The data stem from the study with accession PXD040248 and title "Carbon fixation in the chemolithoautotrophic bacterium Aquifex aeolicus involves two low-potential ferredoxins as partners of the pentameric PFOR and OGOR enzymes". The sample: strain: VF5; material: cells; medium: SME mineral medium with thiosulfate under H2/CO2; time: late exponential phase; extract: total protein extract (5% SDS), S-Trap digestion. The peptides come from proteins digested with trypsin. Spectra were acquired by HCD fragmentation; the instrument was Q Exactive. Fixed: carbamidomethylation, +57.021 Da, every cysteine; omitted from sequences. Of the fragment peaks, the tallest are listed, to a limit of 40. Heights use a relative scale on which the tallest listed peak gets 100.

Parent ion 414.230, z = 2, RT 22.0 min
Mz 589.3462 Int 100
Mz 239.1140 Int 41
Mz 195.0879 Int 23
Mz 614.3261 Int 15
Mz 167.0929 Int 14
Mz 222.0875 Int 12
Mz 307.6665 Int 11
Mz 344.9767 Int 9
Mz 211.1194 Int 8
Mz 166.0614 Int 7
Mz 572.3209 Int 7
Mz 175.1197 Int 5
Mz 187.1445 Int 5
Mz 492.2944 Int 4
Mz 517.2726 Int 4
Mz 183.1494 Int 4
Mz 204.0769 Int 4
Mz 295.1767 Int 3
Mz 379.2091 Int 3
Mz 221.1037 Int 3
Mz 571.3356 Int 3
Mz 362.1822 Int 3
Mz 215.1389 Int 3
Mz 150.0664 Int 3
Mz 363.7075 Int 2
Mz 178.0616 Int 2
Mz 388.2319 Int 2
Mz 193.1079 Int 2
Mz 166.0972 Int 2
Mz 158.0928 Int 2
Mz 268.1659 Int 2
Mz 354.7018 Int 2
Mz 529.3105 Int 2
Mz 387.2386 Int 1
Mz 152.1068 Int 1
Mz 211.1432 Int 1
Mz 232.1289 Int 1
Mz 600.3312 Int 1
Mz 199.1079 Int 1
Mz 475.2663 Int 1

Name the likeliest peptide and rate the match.
THPIGFR, 0.99

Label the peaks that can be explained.
589.35 -> y5, 239.11 -> b2, 211.12 -> a2, 572.32 -> y5-NH3, 175.12 -> y1, 492.29 -> y4, 183.15 -> PI-CO internal, 295.18 -> y5^2, 379.21 -> y3, 221.10 -> b2-H2O, 362.18 -> y3-NH3, 363.71 -> y6^2, 158.09 -> y1-NH3, 268.17 -> PIG internal, 211.14 -> PI internal, 475.27 -> y4-NH3

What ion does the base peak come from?
The annotation at m/z 589.3462 is y5, which stands for the last 5 residues (PIGFR), charge 1+.

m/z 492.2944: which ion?
The annotation at m/z 492.2944 is y4, which stands for the last 4 residues (IGFR), charge 1+.